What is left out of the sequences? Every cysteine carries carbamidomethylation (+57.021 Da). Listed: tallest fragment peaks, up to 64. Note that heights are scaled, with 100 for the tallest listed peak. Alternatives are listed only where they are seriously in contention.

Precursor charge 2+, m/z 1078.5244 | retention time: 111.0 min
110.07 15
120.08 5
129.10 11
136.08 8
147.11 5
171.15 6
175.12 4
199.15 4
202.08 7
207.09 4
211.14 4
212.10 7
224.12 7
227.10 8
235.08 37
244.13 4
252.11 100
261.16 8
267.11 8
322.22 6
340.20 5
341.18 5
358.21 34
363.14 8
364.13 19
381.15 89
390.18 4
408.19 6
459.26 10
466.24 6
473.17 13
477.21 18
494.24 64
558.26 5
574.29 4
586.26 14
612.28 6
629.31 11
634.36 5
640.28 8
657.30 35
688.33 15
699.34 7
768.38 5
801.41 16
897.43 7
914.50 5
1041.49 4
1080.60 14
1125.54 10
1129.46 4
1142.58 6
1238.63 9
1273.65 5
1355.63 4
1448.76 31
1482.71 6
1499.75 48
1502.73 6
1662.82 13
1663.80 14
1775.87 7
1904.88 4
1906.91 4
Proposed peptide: NHELYPEMDIILNDTPNK 0.99
Calculated monoisotopic mass: 2155.0256 Da | Precursor mass error: +4.0 ppm | Bonds covered: 14 of 17 | From protein: Mss51p (MSS51, A0A1D8PU44) | Species: Candida albicans | Stretches of unproven order: N1-H2, P6-E7, M8-D9
Peak annotations: 110.07 is H immonium, 129.10 is y1-H2O, 136.08 is Y immonium, 147.11 is y1, 212.10 is internal-PN, 224.12 is a2, 227.10 is internal-PE, 235.08 is b2-NH3, 244.13 is y2-NH3, 252.11 is b2, 261.16 is y2, 267.11 is internal-HE, 340.20 is y3-H2O, 341.18 is y3-NH3, 358.21 is y3, 363.14 is b3-H2O, 364.13 is b3-NH3, 381.15 is b3, 459.26 is y4, 466.24 is a4, 473.17 is internal-PEMD, 477.21 is b4-NH3, 494.24 is b4, 574.29 is y5, 586.26 is internal-PEMDI, 629.31 is a5, 640.28 is b5-NH3, 657.30 is b5, 688.33 is y6, 699.34 is internal-PEMDII, 801.41 is y7, 914.50 is y8, 1129.46 is b9, 1273.65 is y11, 1355.63 is b11, 1482.71 is y13-NH3, 1499.75 is y13, 1662.82 is y14, 1775.87 is y15

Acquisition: This one is from Candida albicans. Experimental condition: material: isolated mitochondria; extract: FASP trypsin digest. Proteolysis was carried out with trypsin. The peptide ions were fragmented by HCD; the mass spectrometer was LTQ Orbitrap Elite.